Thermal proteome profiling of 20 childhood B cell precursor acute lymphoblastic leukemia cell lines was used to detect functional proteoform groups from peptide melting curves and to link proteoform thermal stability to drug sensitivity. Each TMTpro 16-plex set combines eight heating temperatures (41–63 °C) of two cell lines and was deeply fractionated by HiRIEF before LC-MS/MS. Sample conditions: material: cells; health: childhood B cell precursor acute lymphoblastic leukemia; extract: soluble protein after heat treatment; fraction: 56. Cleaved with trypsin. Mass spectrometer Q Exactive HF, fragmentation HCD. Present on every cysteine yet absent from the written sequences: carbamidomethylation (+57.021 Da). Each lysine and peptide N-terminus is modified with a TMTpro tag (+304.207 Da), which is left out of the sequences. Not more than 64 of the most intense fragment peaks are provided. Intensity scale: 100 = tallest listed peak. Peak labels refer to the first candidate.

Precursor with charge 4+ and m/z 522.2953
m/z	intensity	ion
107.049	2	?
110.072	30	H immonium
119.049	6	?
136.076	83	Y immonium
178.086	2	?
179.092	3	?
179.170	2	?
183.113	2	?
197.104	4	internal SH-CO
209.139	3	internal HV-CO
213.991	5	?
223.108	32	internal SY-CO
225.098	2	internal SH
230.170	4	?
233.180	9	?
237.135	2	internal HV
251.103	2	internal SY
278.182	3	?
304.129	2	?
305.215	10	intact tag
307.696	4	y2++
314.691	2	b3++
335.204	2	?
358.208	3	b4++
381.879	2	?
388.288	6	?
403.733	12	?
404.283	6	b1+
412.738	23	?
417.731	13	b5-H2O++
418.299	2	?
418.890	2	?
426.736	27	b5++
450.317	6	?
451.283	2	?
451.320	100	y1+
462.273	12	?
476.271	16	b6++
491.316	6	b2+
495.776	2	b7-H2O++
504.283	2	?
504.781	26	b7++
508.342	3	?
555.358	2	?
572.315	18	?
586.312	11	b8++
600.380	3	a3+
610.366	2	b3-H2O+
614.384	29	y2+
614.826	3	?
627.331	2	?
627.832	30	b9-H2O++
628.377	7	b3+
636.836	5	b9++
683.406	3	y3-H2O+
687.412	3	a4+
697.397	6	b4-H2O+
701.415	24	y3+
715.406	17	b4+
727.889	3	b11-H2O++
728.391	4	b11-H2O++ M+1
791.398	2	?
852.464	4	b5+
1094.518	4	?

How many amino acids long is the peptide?
13 residues in total.

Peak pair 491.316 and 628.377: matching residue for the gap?
The distance between the peaks is 137.061, which fits the residue mass of histidine (H), 137.059.

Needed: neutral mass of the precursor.
2085.152 Da, where the mass equals 4 times (m/z − 1.00728).

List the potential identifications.
VSHSHVGYTLSYK
Confidence in the match: 99%

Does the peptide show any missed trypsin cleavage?
No site was missed.

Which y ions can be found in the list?
y1, y2 and y3.

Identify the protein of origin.
Hematopoietic SH2 domain-containing protein (HSH2D, Q96JZ2), residues 60 to 72.